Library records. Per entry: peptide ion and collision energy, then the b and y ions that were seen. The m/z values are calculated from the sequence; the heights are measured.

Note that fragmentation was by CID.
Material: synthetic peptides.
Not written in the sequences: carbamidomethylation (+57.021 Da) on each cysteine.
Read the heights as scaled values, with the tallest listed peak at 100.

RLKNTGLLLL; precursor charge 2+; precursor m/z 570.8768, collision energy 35
245.19,10 (y2)
270.19,8 (b2)
358.27,3 (y3)
392.25,6 (b7^2)
398.29,10 (b3)
436.28,1 (y8^2)
448.79,64 (b8^2)
471.35,2 (y4)
492.83,4 (y9^2)
505.33,100 (b9^2)
512.33,16 (b4)
528.38,1 (y5)
613.38,6 (b5)
670.40,2 (b6)
783.48,23 (b7)
896.57,39 (b8)
1009.65,3 (b9)

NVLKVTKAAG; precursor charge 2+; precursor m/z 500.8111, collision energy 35
147.08,2 (y2)
214.12,41 (b2)
218.11,3 (y3)
327.20,40 (b3)
328.21,7 (b6^2)
337.71,6 (y7^2)
346.21,13 (y4)
392.26,3 (b7^2)
394.26,54 (y8^2)
427.78,20 (b8^2)
443.79,17 (y9^2)
447.26,29 (y5)
455.30,23 (b4)
463.30,97 (b9^2)
546.32,66 (y6)
554.37,20 (b5)
655.41,17 (b6)
674.42,74 (y7)
783.51,14 (b7)
787.50,100 (y8)
854.55,11 (b8)

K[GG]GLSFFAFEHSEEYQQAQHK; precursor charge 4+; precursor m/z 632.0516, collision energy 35
207.13,3 (b3^2)
242.14,2 (y4^2)
247.13,1 (y6^3)
284.17,7 (y2)
300.17,5 (b2)
301.49,2 (y7^3)
306.17,2 (y5^2)
370.20,2 (y6^2)
387.52,2 (y9^3)
397.71,3 (b6^2)
412.23,5 (y3)
413.25,13 (b3)
416.53,1 (y10^3)
433.23,3 (b7^2)
451.73,12 (y7^2)
462.21,15 (y11^3)
483.27,34 (y4)
498.91,2 (b12^3)
500.28,9 (b4)
505.23,4 (y12^3)
506.77,4 (b8^2)
516.25,8 (y8^2)
541.92,4 (b13^3)
554.25,30 (y13^3)
571.29,5 (b9^2)
577.93,16 (y14^3)
580.77,5 (y9^2)
596.27,6 (b14^3)
611.33,43 (y5)
624.29,8 (y10^2)
638.96,1 (b15^3)
639.82,4 (b10^2)
647.35,17 (b5)
675.97,19 (y16^3)
681.65,7 (b16^3)
683.33,17 (b11^2)
692.82,58 (y11^2)
704.99,50 (y17^3)
739.38,15 (y6)
742.68,23 (y18^3)
747.85,24 (b12^2)
757.34,45 (y12^2)
761.69,7 (y19^3)
793.70,10 (b19^3)
794.42,33 (b6)
812.38,100 (b13^2)
830.87,33 (y13^2)
865.46,23 (b7)
866.39,57 (y14^2)
893.91,17 (b14^2)
902.45,12 (y7)
939.92,11 (y15^2)
957.94,6 (b15^2)
1012.53,5 (b8)
1013.46,8 (y16^2)
1021.97,4 (b16^2)
1031.49,3 (y8)
1056.97,2 (y17^2)
1057.48,7 (b17^2)
1121.51,4 (b18^2)
1141.57,4 (b9)
1247.57,1 (y10)

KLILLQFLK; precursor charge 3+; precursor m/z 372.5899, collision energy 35
130.60,17 (y2^2)
147.11,26 (y1)
204.14,4 (y3^2)
234.68,4 (b4^2)
242.19,7 (b2)
260.20,10 (y2)
268.17,22 (y4^2)
291.22,22 (b5^2)
324.71,15 (y5^2)
355.27,100 (b3)
381.25,4 (y6^2)
407.27,61 (y3)
428.79,8 (b7^2)
437.79,6 (y7^2)
468.35,90 (b4)
485.33,6 (b8^2)
535.32,80 (y4)
581.44,26 (b5)
648.41,9 (y5)
709.50,3 (b6)
856.57,1 (b7)

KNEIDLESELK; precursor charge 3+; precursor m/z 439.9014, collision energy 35
147.11,6 (y1)
238.64,3 (y4^2)
243.15,10 (b2)
260.20,20 (y2)
300.65,15 (b5^2)
303.16,7 (y5^2)
357.20,36 (b6^2)
359.70,30 (y6^2)
372.19,10 (b3)
389.24,7 (y3)
417.22,18 (y7^2)
421.72,66 (b7^2)
465.23,5 (b8^2)
473.76,3 (y8^2)
476.27,100 (y4)
485.27,20 (b4)
538.28,20 (y9^2)
586.30,19 (b10^2)
600.30,58 (b5)
605.31,49 (y5)
713.38,18 (b6)
718.40,9 (y6)
833.43,4 (y7)
842.43,1 (b7)

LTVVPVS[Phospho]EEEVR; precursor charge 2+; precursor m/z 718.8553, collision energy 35
215.14,2 (b2)
274.19,3 (y2)
314.21,7 (b3)
403.23,3 (y3)
413.28,23 (b4)
414.66,3 (y6^2)
464.19,4 (y7^2)
512.72,15 (y8^2)
532.27,2 (y4)
562.26,18 (y9^2)
609.40,3 (b6)
611.79,4 (y10^2)
661.32,4 (y5)
662.31,6 (y11^2)
828.31,5 (y6)
927.38,8 (y7)
1024.43,100 (y8)
1123.50,10 (y9)
1222.57,2 (y10)
1262.59,1 (b11)

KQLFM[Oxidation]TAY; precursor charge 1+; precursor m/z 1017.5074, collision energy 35
370.24,5 (b3)
501.20,3 (y4)
517.31,20 (b4)
648.27,5 (y5)
664.35,16 (b5)
761.35,3 (y6)
765.40,20 (b6)
836.43,100 (b7)
889.41,9 (y7)

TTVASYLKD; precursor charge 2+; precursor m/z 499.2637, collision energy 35
203.10,18 (b2)
262.14,12 (y2)
302.17,6 (b3)
373.21,10 (b4)
375.22,13 (y3)
398.22,9 (y7^2)
432.74,100 (b8^2)
448.74,3 (y8^2)
460.24,10 (b5)
538.29,10 (y4)
623.30,4 (b6)
625.32,26 (y5)
696.36,51 (y6)
736.39,20 (b7)
795.42,73 (y7)
864.48,19 (b8)
896.47,2 (y8)

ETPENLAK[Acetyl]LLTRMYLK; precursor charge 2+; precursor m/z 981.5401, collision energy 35
423.26,12 (y3)
457.19,1 (b4)
519.78,1 (b9^2)
554.30,11 (y4)
571.24,1 (b5)
576.32,2 (b10^2)
626.84,1 (b11^2)
639.88,3 (y10^2)
684.32,4 (b6)
696.43,11 (y11^2)
704.89,16 (b12^2)
710.40,20 (y5)
753.45,21 (y12^2)
755.36,4 (b7)
770.41,4 (b13^2)
811.45,28 (y6)
817.97,3 (y13^2)
851.95,21 (b14^2)
866.49,100 (y14^2)
908.49,18 (b15^2)
917.02,30 (y15^2)
924.53,32 (y7)
925.46,17 (b8)
1037.62,35 (y8)
1038.55,18 (b9)
1151.63,8 (b10)
1207.72,31 (y9)
1252.68,2 (b11)
1278.76,35 (y10)
1391.84,12 (y11)
1408.78,13 (b12)
1505.89,6 (y12)
1539.82,14 (b13)
1634.93,3 (y13)
1702.88,27 (b14)
1731.98,3 (y14)
1815.97,15 (b15)

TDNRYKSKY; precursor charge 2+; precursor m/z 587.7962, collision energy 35
310.18,5 (y2)
389.70,34 (b6^2)
397.21,7 (y3)
433.21,2 (b7^2)
479.76,100 (y7^2)
487.23,2 (b4)
497.26,98 (b8^2)
525.30,2 (y4)
650.29,3 (b5)
688.37,1 (y5)
778.38,27 (b6)
865.42,5 (b7)

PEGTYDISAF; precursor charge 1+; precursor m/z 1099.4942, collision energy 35
385.17,6 (b4)
437.24,5 (y4)
548.24,9 (b5)
663.26,67 (b6)
715.33,4 (y6)
776.35,31 (b7)
863.38,25 (b8)
873.40,2 (y8)
934.42,100 (b9)
1002.44,2 (y9)